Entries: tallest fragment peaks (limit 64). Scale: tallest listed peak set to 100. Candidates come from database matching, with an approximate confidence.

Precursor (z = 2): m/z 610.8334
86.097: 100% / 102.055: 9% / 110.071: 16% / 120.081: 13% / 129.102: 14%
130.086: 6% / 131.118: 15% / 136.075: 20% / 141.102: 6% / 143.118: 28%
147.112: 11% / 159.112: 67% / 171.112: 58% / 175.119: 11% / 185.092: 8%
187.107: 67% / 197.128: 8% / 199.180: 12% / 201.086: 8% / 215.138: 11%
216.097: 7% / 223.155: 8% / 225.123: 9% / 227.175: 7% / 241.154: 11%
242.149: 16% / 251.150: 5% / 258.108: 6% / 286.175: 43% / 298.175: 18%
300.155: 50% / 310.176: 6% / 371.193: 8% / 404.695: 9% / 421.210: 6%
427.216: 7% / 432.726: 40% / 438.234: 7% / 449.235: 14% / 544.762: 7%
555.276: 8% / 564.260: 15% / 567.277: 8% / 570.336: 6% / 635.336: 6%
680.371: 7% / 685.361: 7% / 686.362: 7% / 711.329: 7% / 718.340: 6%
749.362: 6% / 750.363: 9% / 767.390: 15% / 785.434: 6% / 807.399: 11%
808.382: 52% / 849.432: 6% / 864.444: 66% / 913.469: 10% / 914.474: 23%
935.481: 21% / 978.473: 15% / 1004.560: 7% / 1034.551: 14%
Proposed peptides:
#1 SVVAPSLEQYK, probability 0.90
Mods: none; Mass error: +6.1 ppm; Bond coverage: 8 of 10; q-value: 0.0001; Source protein: Pro-MCH (Pmch, P56942); Taxon: Mus musculus
Fragment matches:
86.097	imm. L/I
102.055	imm. E
129.102	y1-H2O
130.086	y1-NH3
136.075	imm. Y
143.118	internal VA-CO
147.112	y1
159.112	a2
171.112	internal VA
185.092	internal PS
187.107	b2
258.108	internal EQ
286.175	b3
298.175	internal PSL
310.176	y2
371.193	internal LEQ
421.210	y3-NH3
427.216	internal PSLE
432.726	y7 2+
438.234	y3
555.276	internal PSLEQ
567.277	y4
718.340	internal PSLEQY
750.363	y6-NH3
767.390	y6
864.444	y7
935.481	y8
1034.551	y9

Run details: Biological source: Mus musculus. The protease used was trypsin. Which instrument and fragmentation? Q Exactive Plus and HCD.